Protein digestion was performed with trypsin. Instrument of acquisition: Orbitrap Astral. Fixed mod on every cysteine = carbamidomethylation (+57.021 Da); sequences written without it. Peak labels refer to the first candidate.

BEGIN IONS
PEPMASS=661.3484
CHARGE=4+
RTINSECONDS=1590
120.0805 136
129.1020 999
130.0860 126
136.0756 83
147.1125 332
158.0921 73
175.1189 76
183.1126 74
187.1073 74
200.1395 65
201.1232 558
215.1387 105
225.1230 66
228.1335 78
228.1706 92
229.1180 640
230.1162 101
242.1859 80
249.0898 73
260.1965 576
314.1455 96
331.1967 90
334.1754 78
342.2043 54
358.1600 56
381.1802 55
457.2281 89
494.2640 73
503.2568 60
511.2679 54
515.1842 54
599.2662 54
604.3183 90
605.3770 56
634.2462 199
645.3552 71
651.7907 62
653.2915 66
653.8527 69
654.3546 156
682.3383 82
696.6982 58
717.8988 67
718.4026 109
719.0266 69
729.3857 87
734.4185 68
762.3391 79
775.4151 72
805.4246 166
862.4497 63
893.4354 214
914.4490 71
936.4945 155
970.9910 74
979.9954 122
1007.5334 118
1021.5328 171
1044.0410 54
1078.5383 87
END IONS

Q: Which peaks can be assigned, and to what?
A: y1 +K = 147.1125, y2 +I = 260.1965, y6 = 682.3383, y8 +PN = 893.4354, y9 +K = 1021.5328, y9(2+) = 511.2679, y12(2+) +SVV = 653.8527, y13(2+) +K = 717.8988, y14(2+) +D = 775.4151, y17(2+) +FDF = 979.9954, y18(2+) +K = 1044.0410, y19(3+) +V = 729.3857, y21(3+) +LD = 805.4246, y21(4+) = 604.3183, b2 +VE = 229.1180, b3 +L = 342.2043, b4 +D = 457.2281, b17(3+) = 654.3546, y1-H2O = 129.1020, y1-NH3 = 130.0860, y2-H2O = 242.1859, y17-H2O(2+) = 970.9910, a2 = 201.1232, int. SV = 187.1073, int. VK = 228.1706, int. ELD = 358.1600, int. PNSYGD = 634.2462, Imm-F = 120.0805, Imm-Y = 136.0756, y13(2+) iso1 = 718.4026

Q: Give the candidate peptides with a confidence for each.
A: {"VELDVKFDFDKSVVKPNSYGDIK": 0.99}